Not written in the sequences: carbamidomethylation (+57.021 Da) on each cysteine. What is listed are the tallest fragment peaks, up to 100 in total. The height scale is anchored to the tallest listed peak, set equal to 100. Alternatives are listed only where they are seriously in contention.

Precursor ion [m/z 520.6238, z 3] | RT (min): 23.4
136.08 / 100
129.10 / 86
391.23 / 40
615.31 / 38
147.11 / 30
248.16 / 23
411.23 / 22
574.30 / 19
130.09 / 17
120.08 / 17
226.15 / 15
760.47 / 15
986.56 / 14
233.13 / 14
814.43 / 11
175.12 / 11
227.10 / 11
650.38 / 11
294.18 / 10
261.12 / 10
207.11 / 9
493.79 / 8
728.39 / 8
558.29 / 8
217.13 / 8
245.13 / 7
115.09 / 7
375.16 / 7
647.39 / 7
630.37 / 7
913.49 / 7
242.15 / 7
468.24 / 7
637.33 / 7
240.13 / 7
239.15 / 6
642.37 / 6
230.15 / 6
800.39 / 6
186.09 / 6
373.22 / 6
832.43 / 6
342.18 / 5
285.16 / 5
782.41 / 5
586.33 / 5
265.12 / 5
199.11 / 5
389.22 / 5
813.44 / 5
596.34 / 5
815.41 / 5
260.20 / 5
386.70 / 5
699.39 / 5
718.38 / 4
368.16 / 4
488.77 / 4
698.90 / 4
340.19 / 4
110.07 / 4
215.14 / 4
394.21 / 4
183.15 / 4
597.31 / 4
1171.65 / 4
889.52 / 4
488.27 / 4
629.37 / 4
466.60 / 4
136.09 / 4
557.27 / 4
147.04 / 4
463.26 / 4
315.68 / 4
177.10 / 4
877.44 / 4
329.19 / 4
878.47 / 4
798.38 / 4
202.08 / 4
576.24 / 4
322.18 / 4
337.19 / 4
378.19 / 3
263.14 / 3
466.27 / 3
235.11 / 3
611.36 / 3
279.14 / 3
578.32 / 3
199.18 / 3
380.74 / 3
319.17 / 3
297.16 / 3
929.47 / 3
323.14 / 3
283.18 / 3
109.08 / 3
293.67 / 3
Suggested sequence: YPKGQPELQKPFK
Confidence: confident
Competing matches: none in contention
Chemical formula: C74H114N18O19
Monoisotopic mass: 1558.8508 Da
Precursor error: -0.8 ppm
Explained intensity: 62%
Bonds covered: 10 of 12
Neutral mass: 1558.850 Da
Order taken from the database: G4-Q5, Q9-K10
Peak labels: imm. Y (136.08); y1-18 (129.10); y3 (391.23); y1 (147.11); b5 (574.30); y1-17 (130.09); imm. F (120.08); int. PK (226.15); y6 (760.47); y8 (986.56); a2 (233.13); int. PE (227.10); y11^2 (650.38); y2 (294.18); b2 (261.12); y8^2 (493.79); int. PF-28 (217.13); int. PF (245.13); y5 (647.39); y5-17 (630.37); b8 (913.49); int. LQ (242.15); int. QPEL (468.24); int. PKGQPE (637.33); b7 (800.39); int. GQ (186.09); y3-18 (373.22); y10^2 (586.33); int. PE-28 (199.11); b3 (389.22); int. PELQK (596.34); y12^2 (698.90); int. PEL (340.19); y10 (1171.65); y7 (889.52); y12^3 13C (466.60); b5-17 (557.27); y5-17^2 (315.68); y12^3 (466.27); b5-17^2 (279.14); y6^2 (380.74); int. PKG (283.18)
Another precursor seems to contribute: KKPYNSNIGFYTK (3+), giving y2 (248.16); y4 (558.29); y5 (615.31); b6 (718.38); y6 (728.39); b7 (832.43); y8 (929.47)

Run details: Experimental condition: run type: standard. Ion dissociation was performed by HCD. Material: synthetic peptides.